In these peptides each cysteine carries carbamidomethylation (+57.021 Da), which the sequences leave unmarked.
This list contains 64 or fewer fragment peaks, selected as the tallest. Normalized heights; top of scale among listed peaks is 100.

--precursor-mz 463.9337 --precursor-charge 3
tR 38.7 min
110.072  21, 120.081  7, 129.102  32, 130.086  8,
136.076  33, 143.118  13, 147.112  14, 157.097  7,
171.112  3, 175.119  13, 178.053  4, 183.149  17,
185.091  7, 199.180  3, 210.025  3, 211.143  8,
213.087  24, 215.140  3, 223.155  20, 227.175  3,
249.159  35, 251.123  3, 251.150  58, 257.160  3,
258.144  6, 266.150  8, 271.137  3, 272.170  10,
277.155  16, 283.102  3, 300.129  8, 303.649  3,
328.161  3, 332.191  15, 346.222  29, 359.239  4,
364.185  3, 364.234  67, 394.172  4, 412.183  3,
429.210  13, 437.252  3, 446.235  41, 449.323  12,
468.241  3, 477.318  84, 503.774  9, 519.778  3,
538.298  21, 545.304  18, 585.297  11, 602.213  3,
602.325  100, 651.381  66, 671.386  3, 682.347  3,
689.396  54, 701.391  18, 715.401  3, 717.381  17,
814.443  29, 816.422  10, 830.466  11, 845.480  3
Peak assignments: H immonium at 110.072 | y1-H2O at 129.102 | y1-NH3 at 130.086 | y1 at 147.112 | VG internal at 157.097 | IP-CO internal at 183.149 | PD-CO internal at 185.091 | LI-CO internal at 199.180 | IP internal at 211.143 | PD internal at 213.087 | a2 at 223.155 | LI internal at 227.175 | b2 at 251.150 | y2-H2O at 257.160 | y2-NH3 at 258.144 | GVN internal at 271.137 | NGQ internal at 300.129 | GVNG internal at 328.161 | y3 at 332.191 | b3-H2O at 346.222 | b3 at 364.234 | y4-NH3 at 429.210 | y4 at 446.235 | a4 at 449.323 | PDVGV internal at 468.241 | b4 at 477.318 | y5 at 545.304 | y6-NH3 at 585.297 | y6 at 602.325 | b6-H2O at 671.386 | b6 at 689.396 | y7 at 701.391 | y8 at 816.422 | b8 at 845.480
Match: HLIIPDVGVNGQK (high)
PTMs: none
Monoisotopic mass: 1388.7776 Da
Precursor mass error: +1.2 ppm
Cleavages seen: 10 of 12
Source protein: Probable adenylyltransferase/sulfurtransferase MoeZ (RAM_05685, A0A9R0U6I5)
Position in protein: 25-37
Taxon: Amycolatopsis mediterranei
Measured neutral mass: 1388.779 Da
Probable second peptide in the scan: IYLTYVR, charge 2, m/z 464.27; its peaks: y1 at 175.119 | b2 at 277.155 | y3 at 437.252 | y4 at 538.298 | y5 at 651.381 | y6 at 814.443

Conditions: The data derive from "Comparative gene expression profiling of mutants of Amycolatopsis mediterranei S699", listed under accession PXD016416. The sample was obtained from Amycolatopsis mediterranei S699. Sample conditions: material: cells. The digest was prepared with trypsin. Run on Q Exactive.